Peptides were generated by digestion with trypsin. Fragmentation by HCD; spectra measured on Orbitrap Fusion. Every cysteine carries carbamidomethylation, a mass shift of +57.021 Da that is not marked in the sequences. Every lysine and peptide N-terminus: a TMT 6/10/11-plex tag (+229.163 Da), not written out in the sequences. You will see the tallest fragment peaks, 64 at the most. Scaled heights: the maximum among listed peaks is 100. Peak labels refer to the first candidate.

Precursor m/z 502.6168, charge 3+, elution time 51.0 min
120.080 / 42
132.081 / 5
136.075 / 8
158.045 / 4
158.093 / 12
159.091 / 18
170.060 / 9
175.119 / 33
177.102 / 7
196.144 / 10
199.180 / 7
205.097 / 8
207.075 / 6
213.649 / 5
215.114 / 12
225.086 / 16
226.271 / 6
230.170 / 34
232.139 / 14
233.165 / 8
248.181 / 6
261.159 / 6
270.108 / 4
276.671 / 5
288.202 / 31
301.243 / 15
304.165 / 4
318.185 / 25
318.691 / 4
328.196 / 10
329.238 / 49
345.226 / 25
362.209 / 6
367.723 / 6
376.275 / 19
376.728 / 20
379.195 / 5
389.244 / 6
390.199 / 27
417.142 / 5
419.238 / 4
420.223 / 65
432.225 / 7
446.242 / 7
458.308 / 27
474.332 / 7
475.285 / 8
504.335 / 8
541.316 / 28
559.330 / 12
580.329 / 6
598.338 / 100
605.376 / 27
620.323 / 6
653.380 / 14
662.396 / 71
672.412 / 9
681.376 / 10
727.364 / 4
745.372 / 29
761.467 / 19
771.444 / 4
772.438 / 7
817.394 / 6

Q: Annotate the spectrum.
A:
  175.119 y1
  232.139 y2
  345.226 y3
  458.308 y4
  605.376 y5
  662.396 y6
  761.467 y7
  329.238 b1
  541.316 b3
  598.338 b4
  745.372 b5
  158.093 y1-NH3
  215.114 y2-NH3
  328.196 y3-NH3
  446.242 y8-NH3(2+)
  580.329 b4-H2O
  681.376 b5-CH4SO
  727.364 b5-H2O
  301.243 a1
  177.102 int GF-CO
  205.097 int GF
  233.165 int FI-CO
  261.159 int FI
  270.108 int PDG
  304.165 int VGF
  417.142 int PDGM[Oxidation]
  120.080 imm(F)
  230.170 intact tag

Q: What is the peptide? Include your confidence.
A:
#1 VPDGM[Oxidation]VGFIIGR (99%)